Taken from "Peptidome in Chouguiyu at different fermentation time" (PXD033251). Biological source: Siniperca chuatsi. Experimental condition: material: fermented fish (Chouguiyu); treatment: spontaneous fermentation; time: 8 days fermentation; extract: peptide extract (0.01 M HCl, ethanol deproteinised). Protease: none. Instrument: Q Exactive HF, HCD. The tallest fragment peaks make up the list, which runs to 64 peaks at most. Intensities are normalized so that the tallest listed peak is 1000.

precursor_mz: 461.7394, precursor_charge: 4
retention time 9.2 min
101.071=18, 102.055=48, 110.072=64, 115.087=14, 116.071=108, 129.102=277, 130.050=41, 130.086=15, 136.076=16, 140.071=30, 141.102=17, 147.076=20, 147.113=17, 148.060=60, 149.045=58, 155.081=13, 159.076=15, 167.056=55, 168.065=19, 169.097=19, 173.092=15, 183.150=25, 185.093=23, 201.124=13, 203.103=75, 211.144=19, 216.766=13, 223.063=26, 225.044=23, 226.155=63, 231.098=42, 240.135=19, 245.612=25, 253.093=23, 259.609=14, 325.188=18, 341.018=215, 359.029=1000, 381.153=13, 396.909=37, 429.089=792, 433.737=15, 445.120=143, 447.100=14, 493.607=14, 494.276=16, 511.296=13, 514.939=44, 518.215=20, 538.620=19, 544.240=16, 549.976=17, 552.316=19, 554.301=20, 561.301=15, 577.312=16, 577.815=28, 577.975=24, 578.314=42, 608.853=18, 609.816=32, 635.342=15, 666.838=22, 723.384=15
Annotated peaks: 147.08 y1 | 609.82 y10^2 | 666.84 y11^2 | 723.38 y12^2 | 514.94 y13^3 | 538.62 y14^3 | 231.10 b2 | 130.05 y1-NH3 | 577.82 y10-CH4SO^2 | 203.10 a2 | 101.07 immonium Q | 102.06 immonium E
Candidate peptides:
#1 TEAPLNPKANREKM[Oxidation]TQ (confidence 0.90)
Modifications: oxidation on M14
Theoretical neutral mass: 1842.9258 Da
Error: +1.5 ppm
Share of listed intensity explained: 10%
Bonds covered: 6 of 15
Residues the ladder does not order: T1-E2, P7-T15